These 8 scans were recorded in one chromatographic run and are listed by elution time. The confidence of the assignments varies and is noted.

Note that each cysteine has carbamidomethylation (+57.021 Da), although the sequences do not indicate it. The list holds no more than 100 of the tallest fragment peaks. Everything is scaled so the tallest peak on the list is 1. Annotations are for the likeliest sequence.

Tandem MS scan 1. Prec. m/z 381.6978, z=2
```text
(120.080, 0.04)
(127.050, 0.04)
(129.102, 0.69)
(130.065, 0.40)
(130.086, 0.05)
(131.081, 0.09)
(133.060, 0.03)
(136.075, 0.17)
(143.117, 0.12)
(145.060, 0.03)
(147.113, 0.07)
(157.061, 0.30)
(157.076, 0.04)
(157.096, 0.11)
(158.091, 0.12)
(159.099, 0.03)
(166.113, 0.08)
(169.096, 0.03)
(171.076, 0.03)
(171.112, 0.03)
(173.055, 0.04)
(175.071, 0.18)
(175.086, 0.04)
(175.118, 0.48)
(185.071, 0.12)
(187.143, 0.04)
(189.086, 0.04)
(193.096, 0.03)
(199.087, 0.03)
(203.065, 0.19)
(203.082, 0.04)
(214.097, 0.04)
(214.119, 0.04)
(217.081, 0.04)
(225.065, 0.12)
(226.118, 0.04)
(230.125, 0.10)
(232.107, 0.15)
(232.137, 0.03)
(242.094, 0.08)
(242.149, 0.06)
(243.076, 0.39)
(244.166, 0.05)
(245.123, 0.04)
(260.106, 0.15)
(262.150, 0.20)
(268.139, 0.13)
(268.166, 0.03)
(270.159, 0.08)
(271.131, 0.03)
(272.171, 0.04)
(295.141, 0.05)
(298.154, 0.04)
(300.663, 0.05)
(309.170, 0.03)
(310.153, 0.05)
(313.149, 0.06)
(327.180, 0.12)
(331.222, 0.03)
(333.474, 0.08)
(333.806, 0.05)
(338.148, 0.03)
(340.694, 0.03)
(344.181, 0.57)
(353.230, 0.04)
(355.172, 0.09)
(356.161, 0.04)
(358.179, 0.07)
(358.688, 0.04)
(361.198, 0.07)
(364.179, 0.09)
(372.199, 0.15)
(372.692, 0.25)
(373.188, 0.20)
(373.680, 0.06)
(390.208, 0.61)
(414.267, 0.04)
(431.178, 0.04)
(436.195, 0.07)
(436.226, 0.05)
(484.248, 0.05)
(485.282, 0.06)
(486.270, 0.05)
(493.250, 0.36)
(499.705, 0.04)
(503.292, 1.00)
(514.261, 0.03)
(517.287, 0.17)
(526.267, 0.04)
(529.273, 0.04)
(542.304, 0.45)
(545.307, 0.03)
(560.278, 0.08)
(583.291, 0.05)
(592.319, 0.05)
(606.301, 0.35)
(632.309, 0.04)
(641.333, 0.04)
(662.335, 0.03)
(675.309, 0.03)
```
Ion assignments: nothing assigned
ID: none found
Observed mass: 761.381 Da

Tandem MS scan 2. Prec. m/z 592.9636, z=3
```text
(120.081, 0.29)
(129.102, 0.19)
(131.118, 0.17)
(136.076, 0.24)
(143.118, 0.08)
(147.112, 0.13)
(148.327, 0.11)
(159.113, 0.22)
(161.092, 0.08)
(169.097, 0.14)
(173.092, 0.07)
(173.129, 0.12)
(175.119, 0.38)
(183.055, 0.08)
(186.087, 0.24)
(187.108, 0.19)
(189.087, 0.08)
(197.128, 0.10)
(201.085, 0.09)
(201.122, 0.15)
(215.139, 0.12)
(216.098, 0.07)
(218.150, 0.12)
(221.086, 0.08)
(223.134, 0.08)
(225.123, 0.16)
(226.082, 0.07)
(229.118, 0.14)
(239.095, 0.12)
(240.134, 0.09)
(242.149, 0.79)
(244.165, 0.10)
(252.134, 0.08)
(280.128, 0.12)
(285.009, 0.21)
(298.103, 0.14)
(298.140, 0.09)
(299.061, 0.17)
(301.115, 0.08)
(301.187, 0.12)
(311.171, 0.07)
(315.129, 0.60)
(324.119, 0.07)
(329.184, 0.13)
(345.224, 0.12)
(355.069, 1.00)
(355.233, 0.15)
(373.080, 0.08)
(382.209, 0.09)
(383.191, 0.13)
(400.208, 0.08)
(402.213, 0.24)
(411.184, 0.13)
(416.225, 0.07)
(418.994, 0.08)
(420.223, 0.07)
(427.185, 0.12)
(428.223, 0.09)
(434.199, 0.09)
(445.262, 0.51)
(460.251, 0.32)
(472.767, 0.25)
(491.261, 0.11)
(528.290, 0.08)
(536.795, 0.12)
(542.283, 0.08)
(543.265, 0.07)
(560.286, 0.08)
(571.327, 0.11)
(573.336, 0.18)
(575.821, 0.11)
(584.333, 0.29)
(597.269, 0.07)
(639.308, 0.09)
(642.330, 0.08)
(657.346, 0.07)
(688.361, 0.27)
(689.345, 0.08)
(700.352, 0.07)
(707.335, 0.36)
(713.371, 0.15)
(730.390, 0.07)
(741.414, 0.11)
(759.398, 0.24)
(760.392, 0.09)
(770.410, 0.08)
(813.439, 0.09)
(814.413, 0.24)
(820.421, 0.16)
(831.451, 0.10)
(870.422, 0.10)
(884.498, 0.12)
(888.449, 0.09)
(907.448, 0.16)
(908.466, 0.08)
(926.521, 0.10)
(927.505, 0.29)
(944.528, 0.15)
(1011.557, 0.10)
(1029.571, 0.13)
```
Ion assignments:
* 147.112 = y1 +K
* 420.223 = y3 +WS
* 491.261 = y4 +A
* 707.335 = y6 +SE
* 820.421 = y7 +L
* 907.448 = y8 +S
* 187.108 = b2 +VS
* 870.422 = b9
* 129.102 = y1-H2O
* 402.213 = y3-H2O
* 169.097 = b2-H2O
* 240.134 = b3-H2O
* 159.113 = a2
ID: VSAGLAENQSLSEAWSK
Conf.: possible
Close rivals: VSAGLAENQSLSEAW[+15.9949]AK, unlikely
Another sequence also explains some of the peaks.
Observed mass: 1775.869 Da

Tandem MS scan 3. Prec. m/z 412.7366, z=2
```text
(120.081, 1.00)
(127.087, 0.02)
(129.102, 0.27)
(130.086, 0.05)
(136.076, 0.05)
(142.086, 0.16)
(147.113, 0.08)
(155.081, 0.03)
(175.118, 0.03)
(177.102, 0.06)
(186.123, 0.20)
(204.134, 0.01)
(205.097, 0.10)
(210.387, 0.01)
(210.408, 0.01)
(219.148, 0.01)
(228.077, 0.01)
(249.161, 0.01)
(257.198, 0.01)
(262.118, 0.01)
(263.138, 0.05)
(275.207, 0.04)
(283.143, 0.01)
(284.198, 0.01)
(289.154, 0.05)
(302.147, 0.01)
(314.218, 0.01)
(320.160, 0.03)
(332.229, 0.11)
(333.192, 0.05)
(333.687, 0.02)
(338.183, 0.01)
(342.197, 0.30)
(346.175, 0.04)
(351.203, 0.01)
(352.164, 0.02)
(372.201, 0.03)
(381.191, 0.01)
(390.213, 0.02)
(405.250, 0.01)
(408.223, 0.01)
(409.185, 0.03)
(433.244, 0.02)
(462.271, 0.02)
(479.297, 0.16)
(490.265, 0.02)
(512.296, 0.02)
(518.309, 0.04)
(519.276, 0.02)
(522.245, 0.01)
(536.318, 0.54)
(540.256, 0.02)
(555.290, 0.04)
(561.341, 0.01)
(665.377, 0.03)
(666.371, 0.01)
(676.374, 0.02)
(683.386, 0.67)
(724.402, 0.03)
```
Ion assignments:
* 147.113 = y1 +K
* 462.271 = y4 +AFP
* 561.341 = y5 +V
* 724.402 = y6 +Y
* 263.138 = b2 +VY
* 433.244 = b4 +VA
* 129.102 = y1-H2O
* 130.086 = y1-NH3
* 405.250 = a4
* 120.081 = Imm-F
* 136.076 = Imm-Y
ID: VYVAFPK via the M+1 peak
Conf.: likely
Close rivals: SSGLFGKK via the M+1 peak, unlikely
Another sequence also explains some of the peaks.
Observed mass: 823.459 Da (M+1 peak)

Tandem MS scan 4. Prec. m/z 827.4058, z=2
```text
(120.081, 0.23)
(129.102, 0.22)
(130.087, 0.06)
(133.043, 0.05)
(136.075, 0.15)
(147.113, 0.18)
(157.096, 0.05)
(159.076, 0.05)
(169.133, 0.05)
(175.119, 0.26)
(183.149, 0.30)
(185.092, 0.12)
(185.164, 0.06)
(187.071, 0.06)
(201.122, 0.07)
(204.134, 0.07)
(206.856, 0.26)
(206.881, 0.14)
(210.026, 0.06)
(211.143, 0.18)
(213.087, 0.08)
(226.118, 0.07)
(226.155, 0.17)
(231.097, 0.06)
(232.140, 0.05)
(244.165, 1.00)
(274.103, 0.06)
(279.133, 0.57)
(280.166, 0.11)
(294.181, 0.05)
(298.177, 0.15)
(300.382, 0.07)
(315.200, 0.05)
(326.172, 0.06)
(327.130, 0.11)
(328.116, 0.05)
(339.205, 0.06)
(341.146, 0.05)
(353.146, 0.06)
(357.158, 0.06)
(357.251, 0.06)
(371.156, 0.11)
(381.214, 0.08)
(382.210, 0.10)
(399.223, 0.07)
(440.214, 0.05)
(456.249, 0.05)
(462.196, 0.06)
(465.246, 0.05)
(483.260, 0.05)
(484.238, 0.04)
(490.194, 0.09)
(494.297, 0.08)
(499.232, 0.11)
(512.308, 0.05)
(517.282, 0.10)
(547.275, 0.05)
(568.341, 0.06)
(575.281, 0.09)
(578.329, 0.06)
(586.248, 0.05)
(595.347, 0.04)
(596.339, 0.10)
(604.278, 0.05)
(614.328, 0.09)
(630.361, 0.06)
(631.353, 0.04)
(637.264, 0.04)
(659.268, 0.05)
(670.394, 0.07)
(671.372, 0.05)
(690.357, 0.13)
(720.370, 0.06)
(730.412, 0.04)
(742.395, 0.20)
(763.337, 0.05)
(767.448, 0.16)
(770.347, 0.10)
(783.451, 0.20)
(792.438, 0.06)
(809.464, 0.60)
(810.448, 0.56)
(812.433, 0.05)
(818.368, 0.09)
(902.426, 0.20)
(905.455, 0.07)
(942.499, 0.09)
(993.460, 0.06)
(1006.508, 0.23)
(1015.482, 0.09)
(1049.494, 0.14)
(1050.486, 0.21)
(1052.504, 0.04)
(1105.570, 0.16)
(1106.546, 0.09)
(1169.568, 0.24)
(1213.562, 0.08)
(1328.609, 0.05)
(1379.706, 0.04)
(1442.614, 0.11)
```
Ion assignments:
* 147.113 = y1 +K
* 244.165 = y2 +P
* 357.251 = y3 +I
* 517.282 = y4 +C
* 630.361 = y5 +I
* 905.455 = y7 +M[+15.9949]Q
* 1006.508 = y8 +T
* 1169.568 = y9 +Y
* 1379.706 = y11 +PI
* 690.357 = y11(2+)
* 187.071 = b2 +AD
* 274.103 = b3 +S
* 371.156 = b4 +P
* 484.238 = b5 +I
* 129.102 = y1-H2O
* 130.087 = y1-NH3
* 226.155 = y2-H2O
* 1105.570 = y9-CH4SO
* 353.146 = b4-H2O
* 159.076 = a2
* 280.166 = int. SPI-H2O
* 298.177 = int. SPI
* 133.043 = Imm-C(cam)
* 136.075 = Imm-Y
ID: ADSPIYTM[+15.9949]QICIPK via the M+1 peak
Conf.: confident
Elemental formula: C72H117N17O23S2; Calculated monoisotopic mass: 1651.7950 Da; Intensity explained: 30%; Observed mass: 1652.797 Da (M+1 peak)

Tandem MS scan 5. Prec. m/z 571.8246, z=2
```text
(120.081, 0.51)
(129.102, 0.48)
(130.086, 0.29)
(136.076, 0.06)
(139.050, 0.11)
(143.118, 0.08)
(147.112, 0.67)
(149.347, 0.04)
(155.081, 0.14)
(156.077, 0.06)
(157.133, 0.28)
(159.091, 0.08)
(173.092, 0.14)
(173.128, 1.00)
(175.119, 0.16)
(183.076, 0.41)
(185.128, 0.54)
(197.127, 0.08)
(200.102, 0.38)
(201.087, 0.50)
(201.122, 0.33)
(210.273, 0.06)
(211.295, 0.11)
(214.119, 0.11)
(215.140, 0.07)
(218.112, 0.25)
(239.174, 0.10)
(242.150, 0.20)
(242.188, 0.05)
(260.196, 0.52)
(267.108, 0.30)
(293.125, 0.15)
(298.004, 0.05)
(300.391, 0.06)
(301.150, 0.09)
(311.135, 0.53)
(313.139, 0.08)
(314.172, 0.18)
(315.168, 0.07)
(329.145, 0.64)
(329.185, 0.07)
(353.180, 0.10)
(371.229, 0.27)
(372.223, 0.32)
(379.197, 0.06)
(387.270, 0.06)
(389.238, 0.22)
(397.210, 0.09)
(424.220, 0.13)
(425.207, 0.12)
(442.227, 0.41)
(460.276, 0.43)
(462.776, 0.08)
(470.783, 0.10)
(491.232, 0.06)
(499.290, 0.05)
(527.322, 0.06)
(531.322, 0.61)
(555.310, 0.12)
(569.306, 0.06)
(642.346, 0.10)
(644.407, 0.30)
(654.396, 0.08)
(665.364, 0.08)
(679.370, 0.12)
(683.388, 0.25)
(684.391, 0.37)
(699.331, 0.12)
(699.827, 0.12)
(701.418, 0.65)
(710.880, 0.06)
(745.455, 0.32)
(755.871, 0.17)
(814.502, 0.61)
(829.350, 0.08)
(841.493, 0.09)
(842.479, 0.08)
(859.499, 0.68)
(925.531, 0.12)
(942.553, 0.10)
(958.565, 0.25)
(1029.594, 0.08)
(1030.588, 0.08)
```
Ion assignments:
* 147.112 = y1 +K
* 260.196 = y2 +I
* 389.238 = y3 +E
* 460.276 = y4 +A
* 701.418 = y6 +QL
* 814.502 = y7 +L
* 942.553 = y8 +Q
* 201.087 = b2 +[+27.9949]-TA
* 329.145 = b3 +Q
* 442.227 = b4 +L
* 129.102 = y1-H2O
* 130.086 = y1-NH3
* 242.188 = y2-H2O
* 371.229 = y3-H2O
* 684.391 = y6-NH3
* 925.531 = y8-NH3
* 462.776 = y8-H2O(2+)
* 183.076 = b2-H2O
* 311.135 = b3-H2O
* 424.220 = b4-H2O
* 425.207 = b4-NH3
* 665.364 = b6-H2O
* 173.092 = a2
* 301.150 = a3
* 157.133 = int. LA-CO
* 185.128 = int. LA
* 200.102 = int. AQ
* 242.150 = int. QL
* 314.172 = int. LAE
ID: [+27.9949]-TAQLQLAEIK
Conf.: likely
Close rivals: T[+27.9949]AQLQLAEIK, unlikely
The peaks do not settle the modification site.
Observed mass: 1141.635 Da

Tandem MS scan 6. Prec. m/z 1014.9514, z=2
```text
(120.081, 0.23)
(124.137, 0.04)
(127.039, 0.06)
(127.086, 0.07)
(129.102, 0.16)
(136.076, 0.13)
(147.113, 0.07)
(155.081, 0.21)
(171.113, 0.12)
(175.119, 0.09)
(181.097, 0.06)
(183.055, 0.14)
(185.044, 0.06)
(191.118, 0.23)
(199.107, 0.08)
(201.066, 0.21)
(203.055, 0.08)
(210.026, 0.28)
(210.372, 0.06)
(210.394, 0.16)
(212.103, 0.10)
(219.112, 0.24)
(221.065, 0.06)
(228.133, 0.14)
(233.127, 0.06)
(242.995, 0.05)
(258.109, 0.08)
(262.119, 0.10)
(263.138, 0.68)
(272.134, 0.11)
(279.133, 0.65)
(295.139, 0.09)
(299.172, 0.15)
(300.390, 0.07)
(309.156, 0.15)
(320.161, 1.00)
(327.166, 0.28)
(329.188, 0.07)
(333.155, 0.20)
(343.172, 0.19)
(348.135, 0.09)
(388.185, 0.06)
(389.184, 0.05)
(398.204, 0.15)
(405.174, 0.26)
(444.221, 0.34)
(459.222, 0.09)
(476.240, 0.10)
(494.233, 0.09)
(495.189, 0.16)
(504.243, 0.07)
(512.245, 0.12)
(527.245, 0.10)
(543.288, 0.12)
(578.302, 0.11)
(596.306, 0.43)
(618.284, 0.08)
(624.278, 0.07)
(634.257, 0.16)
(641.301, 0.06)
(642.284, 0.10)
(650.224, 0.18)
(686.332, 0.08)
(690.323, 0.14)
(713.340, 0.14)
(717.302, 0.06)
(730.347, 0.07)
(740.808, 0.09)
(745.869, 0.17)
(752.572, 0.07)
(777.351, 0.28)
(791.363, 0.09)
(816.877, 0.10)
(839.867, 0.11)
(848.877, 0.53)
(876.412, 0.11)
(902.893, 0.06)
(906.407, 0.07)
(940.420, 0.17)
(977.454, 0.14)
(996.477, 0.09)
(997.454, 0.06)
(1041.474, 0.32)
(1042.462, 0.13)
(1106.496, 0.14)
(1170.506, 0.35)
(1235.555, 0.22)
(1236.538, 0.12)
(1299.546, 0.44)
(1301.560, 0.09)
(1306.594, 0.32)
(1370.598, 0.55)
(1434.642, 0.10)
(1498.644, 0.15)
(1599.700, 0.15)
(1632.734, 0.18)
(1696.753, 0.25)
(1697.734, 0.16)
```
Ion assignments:
* 175.119 = y1 +R
* 272.134 = y2 +N[-17.0265]
* 343.172 = y3 +A
* 444.221 = y4 +T
* 543.288 = y5 +V
* 690.323 = y6 +M[+15.9949]
* 777.351 = y7 +S
* 940.420 = y8 +Y
* 1041.474 = y9 +T
* 1170.506 = y10 +E
* 1299.546 = y11 +E
* 1370.598 = y12 +A
* 1498.644 = y13 +Q
* 1599.700 = y14 +T
* 1696.753 = y15 +P
* 848.877 = y15(2+)
* 219.112 = b2 +AF
* 333.155 = b3 +N
* 730.347 = b7
* 1235.555 = y11-CH4SO
* 1306.594 = y12-CH4SO
* 1434.642 = y13-CH4SO
* 816.877 = y15-CH4SO(2+)
* 839.867 = y15-H2O(2+)
* 641.301 = b6-H2O
* 642.284 = b6-NH3
* 191.118 = a2
* 309.156 = int. PTQ-H2O
* 327.166 = int. PTQ
* 398.204 = int. PTQA
* 527.245 = int. PTQAE
* 120.081 = Imm-F
* 136.076 = Imm-Y
ID: AFNPTQAEETYSM[+15.9949]VTAN[-17.0265]R
Conf.: likely
Observed mass: 2027.888 Da

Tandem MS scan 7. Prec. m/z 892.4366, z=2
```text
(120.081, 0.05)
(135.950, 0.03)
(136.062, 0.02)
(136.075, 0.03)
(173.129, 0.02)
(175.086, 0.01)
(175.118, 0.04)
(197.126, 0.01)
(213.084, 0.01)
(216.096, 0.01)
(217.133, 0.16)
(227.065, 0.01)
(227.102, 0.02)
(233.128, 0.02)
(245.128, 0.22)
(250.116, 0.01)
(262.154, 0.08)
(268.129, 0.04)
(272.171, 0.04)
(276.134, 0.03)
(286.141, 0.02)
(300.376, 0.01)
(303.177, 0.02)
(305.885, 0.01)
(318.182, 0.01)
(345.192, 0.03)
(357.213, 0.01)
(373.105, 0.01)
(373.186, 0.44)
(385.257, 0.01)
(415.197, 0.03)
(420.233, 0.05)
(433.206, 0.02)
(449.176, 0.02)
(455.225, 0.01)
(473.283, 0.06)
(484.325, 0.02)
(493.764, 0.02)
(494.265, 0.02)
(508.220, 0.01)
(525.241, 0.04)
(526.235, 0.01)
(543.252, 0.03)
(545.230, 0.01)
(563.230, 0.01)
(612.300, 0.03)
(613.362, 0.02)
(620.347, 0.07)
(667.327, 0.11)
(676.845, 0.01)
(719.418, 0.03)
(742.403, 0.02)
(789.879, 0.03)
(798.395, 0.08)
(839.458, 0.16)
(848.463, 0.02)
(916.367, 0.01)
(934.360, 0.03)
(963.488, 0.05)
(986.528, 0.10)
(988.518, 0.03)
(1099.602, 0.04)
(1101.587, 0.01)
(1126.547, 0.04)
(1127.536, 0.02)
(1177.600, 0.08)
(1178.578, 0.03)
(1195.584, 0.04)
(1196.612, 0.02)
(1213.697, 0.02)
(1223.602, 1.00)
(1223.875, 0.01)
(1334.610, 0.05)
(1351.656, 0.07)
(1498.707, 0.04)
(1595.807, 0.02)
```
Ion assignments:
* 175.118 = y1 +R
* 303.177 = y2 +Q
* 473.283 = y4 +GI
* 620.347 = y5 +F
* 719.418 = y6 +V
* 848.463 = y7 +E
* 963.488 = y8 +S[+27.9949]
* 1126.547 = y9 +Y
* 1223.602 = y10 +P
* 612.300 = y10(2+)
* 1351.656 = y11 +Q
* 1498.707 = y12 +F
* 1595.807 = y13 +P
* 798.395 = y13(2+)
* 286.141 = b3 +STP
* 433.206 = b4 +F
* 667.327 = y11-H2O(2+)
* 789.879 = y13-NH3(2+)
* 268.129 = b3-H2O
* 415.197 = b4-H2O
* 543.252 = b5-H2O
* 217.133 = int. PF-CO
* 245.128 = int. PF
* 276.134 = int. FQ
* 318.182 = int. FGI
* 373.186 = int. PFQ
* 120.081 = Imm-F
* 136.075 = Imm-Y
ID: STPFQPYS[+27.9949]EVFGIQR
Conf.: possible
Close rivals: STPFQPYS[+27.9949]EVFGLQR, possible
The I/L forms fit the peaks equally well.
Observed mass: 1782.859 Da

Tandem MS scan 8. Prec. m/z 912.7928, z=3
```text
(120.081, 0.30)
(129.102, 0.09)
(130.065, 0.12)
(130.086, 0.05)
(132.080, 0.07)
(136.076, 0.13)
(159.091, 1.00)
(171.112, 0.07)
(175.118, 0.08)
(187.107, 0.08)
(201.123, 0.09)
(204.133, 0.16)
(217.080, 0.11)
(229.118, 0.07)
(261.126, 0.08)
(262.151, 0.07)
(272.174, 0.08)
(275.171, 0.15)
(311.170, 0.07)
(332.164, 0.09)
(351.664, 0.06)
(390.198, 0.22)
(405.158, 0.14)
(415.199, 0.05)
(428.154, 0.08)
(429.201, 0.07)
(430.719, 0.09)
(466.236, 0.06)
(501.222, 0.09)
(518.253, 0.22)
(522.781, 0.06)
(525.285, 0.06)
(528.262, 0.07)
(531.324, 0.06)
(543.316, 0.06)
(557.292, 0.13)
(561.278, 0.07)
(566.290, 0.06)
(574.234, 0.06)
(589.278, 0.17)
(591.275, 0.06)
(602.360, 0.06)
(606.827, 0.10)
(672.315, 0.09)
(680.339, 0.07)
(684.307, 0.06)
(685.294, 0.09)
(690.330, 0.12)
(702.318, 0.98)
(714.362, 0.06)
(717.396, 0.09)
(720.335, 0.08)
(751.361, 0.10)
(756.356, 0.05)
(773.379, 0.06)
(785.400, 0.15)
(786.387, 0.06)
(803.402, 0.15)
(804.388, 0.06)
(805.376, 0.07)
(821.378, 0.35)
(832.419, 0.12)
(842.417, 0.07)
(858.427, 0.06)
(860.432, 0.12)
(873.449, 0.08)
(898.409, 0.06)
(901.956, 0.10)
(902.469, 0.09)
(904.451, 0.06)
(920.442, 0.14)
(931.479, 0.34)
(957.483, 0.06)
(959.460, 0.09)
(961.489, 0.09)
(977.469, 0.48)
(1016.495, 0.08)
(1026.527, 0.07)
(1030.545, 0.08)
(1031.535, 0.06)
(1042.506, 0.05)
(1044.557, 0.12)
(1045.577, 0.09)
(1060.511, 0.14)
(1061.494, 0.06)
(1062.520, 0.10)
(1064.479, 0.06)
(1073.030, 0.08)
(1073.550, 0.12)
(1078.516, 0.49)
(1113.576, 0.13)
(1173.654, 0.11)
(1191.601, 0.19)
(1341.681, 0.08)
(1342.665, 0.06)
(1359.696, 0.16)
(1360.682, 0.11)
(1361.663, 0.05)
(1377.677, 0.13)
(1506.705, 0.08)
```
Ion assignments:
* 204.133 = y2 +GK
* 275.171 = y3 +A
* 390.198 = y4 +D
* 720.335 = y6 +W[+15.9949]Q
* 821.378 = y7 +T
* 920.442 = y8 +V
* 977.469 = y9 +G
* 1078.516 = y10 +T
* 1191.601 = y11 +L
* 1377.677 = y12 +W
* 1506.705 = y13 +E
* 405.158 = b3 +WAM[+15.9949]
* 589.278 = b5 +LA
* 690.330 = b6 +T
* 803.402 = b7 +L
* 860.432 = b8 +G
* 931.479 = b9 +A
* 1044.557 = b10 +L
* 1359.696 = b13 +SVE
* 129.102 = y1-H2O
* 130.086 = y1-NH3
* 187.107 = y2-NH3
* 501.222 = y5-NH3
* 702.318 = y6-H2O
* 351.664 = y6-H2O(2+)
* 959.460 = y9-H2O
* 1060.511 = y10-H2O
* 1061.494 = y10-NH3
* 680.339 = y12-H2O(2+)
* 525.285 = b5-CH4SO
* 672.315 = b6-H2O
* 785.400 = b7-H2O
* 842.417 = b8-H2O
* 1113.576 = b11-H2O
* 1341.681 = b13-H2O
* 171.112 = int. LG
* 201.123 = int. LS
* 229.118 = int. VE
* 261.126 = int. M[+15.9949]L
* 332.164 = int. AM[+15.9949]L
* 415.199 = int. VEW
* 159.091 = Imm-W
ID: WAM[+15.9949]LATLGALSVEWLTGVTW[+15.9949]QDAGK
Conf.: possible
Close rivals: W[+15.9949]AMLATLGALSVEWLTGVTW[+15.9949]QDAGK, unlikely
The peaks do not settle the modification site.
Observed mass: 2735.357 Da

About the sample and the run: The origin of the sample is Arabidopsis thaliana. Thylakoids from rosettes solubilised with digitonin, fractions pelleted by differential centrifugation; short SDS-PAGE, in-gel trypsin digestion; C18 nanoLC 60 min gradient, Q Exactive HF data-dependent MS/MS, iRT peptides spiked. The sample: strain: Col-0; genotype: wild type; material: thylakoid grana fraction. The protein sample was treated with trypsin for digestion. Fragment ions were generated by HCD.